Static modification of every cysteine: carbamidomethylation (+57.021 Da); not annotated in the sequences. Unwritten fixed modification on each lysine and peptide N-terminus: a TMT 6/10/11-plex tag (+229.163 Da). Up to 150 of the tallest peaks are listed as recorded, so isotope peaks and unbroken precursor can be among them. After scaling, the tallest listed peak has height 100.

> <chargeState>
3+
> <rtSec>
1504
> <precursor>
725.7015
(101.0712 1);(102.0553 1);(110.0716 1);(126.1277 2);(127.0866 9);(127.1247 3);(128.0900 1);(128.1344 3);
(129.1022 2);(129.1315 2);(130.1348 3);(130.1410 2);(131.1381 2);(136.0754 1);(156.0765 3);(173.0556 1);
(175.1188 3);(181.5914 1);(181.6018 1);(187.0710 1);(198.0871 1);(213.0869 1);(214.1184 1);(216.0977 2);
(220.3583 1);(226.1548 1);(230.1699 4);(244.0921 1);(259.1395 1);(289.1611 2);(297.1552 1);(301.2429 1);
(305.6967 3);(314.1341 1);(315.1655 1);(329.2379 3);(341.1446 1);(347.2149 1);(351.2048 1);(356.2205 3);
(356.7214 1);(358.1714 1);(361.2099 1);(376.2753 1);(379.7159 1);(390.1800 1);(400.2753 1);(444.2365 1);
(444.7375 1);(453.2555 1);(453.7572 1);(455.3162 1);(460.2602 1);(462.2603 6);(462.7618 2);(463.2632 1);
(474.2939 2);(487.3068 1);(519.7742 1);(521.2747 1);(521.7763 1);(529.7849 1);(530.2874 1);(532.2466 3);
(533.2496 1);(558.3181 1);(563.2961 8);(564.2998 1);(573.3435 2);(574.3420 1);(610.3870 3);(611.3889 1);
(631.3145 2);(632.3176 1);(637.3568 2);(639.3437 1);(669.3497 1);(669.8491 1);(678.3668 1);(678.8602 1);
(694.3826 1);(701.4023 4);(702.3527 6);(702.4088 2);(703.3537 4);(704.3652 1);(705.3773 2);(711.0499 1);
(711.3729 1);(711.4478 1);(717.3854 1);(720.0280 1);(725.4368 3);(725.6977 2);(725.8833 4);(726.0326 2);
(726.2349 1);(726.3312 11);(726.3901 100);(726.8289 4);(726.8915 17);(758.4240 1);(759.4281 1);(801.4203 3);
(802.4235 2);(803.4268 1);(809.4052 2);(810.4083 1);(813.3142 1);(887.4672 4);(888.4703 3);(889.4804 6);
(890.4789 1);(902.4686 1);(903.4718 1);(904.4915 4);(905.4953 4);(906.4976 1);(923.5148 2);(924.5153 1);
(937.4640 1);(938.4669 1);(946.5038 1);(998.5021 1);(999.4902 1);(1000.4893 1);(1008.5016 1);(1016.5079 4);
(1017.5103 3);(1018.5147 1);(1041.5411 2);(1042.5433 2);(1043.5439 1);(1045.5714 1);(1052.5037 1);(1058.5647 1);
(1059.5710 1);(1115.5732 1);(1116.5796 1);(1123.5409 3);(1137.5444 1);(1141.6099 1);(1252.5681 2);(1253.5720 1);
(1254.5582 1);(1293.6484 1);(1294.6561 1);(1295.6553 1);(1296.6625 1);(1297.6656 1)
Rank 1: MIYGDQAEDPDTPKH
Chance of being right: 99%
Mods: only the fixed ones; Calculated mass: 2174.0720 Da; Mass error: +4.9 ppm; Intensity explained: 19%; Backbone bonds with an ion: 12 of 14; Source protein: RsbT co-antagonist protein RsbRD N-terminal domain-containing protein (DQK91_17330, A0A6P1ZC14); Residues: 165-179; Organism: Oceanidesulfovibrio marinus; Measured neutral mass: 2174.083 Da; Order not fixed by the main ion series: P10-D11, P13-K14
What each peak is:
* 101.0712 = imm. Q
* 102.0553 = imm. E
* 110.0716 = imm. H
* 126.1277 = tag reporter
* 127.1247 = tag reporter
* 128.1344 = tag reporter
* 129.1315 = tag reporter
* 130.1348 = tag reporter
* 130.1410 = tag reporter
* 131.1381 = tag reporter
* 136.0754 = imm. Y
* 156.0765 = y1
* 230.1699 = whole tag
* 305.6967 = y3++
* 314.1341 = internal-PDT
* 347.2149 = y4-H2O++
* 356.2205 = y4++
* 356.7214 = y4++ M+1
* 361.2099 = b1
* 453.2555 = y6-H2O++
* 453.7572 = y6-H2O++ M+1
* 462.2603 = y6++
* 462.7618 = y6++ M+1
* 463.2632 = y6++ M+2
* 474.2939 = b2
* 519.7742 = y7++
* 610.3870 = y3
* 611.3889 = y3 M+1
* 637.3568 = b3
* 694.3826 = b4
* 725.6977 = precursor+++
* 726.0326 = precursor+++ M+1
* 809.4052 = b5
* 810.4083 = b5 M+1
* 923.5148 = y6
* 924.5153 = y6 M+1
* 937.4640 = b6
* 938.4669 = b6 M+1
* 1008.5016 = b7
* 1137.5444 = b8
* 1252.5681 = b9
* 1253.5720 = b9 M+1
Apparently also in the isolation window: VASSTVDGVMTR (2+), giving y1 175.1188, b2 400.2753, b3 487.3068, y5 563.2961, b4 574.3420, b7 889.4804, b8 946.5038, b9 1045.5714, y10 1052.5037, y11 1123.5409

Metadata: Species of origin: Oceanidesulfovibrio marinus. The sample: run type: fraction series; strain: CS1; material: cells. The proteins underwent trypsin digestion. Measured on Q Exactive Plus (HCD).